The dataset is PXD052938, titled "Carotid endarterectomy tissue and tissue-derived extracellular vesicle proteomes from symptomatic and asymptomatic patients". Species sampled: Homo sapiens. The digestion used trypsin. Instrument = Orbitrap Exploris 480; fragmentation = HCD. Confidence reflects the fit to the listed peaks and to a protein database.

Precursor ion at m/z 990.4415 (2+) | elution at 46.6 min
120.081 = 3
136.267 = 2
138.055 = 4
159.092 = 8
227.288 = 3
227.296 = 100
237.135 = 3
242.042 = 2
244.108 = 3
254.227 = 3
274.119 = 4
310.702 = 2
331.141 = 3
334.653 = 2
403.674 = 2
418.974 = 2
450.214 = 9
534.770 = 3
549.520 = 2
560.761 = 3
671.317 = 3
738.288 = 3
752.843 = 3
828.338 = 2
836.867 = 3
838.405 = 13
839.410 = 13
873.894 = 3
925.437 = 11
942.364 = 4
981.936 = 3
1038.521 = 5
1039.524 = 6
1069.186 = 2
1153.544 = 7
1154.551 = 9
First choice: FSGWYDADLSPAGHEEAK
Probability: 90%
Mods: none
Molecular formula: C89H122N22O30
Theoretical neutral mass: 1978.8697 Da
Error: -0.6 ppm
Share of listed intensity explained: 36%
Bond coverage: 4 of 17
Labelled peaks: 838.41 y8, 925.44 y9, 1038.52 y10, 1153.54 y11, 942.36 b8, 274.12 b3-H2O, 738.29 b6-H2O, 981.94 p-NH3 2+, 331.14 internal SGW, 120.08 Imm-F, 159.09 Imm-W, 839.41 y8 isotope, 1039.52 y10 isotope, 1154.55 y11 isotope